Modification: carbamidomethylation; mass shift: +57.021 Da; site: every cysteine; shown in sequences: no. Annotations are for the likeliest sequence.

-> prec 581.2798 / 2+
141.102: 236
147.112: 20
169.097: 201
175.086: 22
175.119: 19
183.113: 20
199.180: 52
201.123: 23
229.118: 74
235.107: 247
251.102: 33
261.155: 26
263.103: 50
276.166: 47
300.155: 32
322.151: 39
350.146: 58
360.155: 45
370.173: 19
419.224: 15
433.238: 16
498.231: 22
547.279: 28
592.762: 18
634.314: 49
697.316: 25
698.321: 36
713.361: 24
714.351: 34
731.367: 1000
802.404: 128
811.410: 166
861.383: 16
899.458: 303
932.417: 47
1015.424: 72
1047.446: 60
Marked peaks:
147.11 → y1
433.24 → y4
547.28 → y5
634.31 → y6
731.37 → y7
802.40 → y8
899.46 → y9
263.10 → b2
360.16 → b3
713.36 → y7-H2O
235.11 → a2
141.10 → int PA-CO
169.10 → int PA
370.17 → int APSN
498.23 → int PSNAQ
Match: DFPAPSNAQSK
Confidence: high, 99%
Formula: C50H76N14O18; Monoisotopic mass: 1160.5462 Da; Explained intensity: 72%; Cleavages seen: 7 of 10; Protein match: glutamate--tRNA ligase (ears-1, Q23315); Residues: 1134-1144; Protein's organism: Caenorhabditis elegans; Precursor neutral mass: 1160.545 Da

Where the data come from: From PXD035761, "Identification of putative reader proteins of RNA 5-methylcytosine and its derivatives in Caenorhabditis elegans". Derived from Caenorhabditis elegans. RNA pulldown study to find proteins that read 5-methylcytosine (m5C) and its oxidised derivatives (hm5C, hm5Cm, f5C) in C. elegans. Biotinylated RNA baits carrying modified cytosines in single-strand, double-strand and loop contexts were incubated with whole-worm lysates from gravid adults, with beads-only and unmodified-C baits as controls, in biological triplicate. Sample conditions: material: whole worm lysate, RNA bait pulldown; time: gravid adult; medium: NGM plates with E. coli HB101. The digest was prepared with trypsin. Recorded on Q Exactive. The peak lists were processed by MaxQuant, which moves fragments of known charge to their 1+ m/z.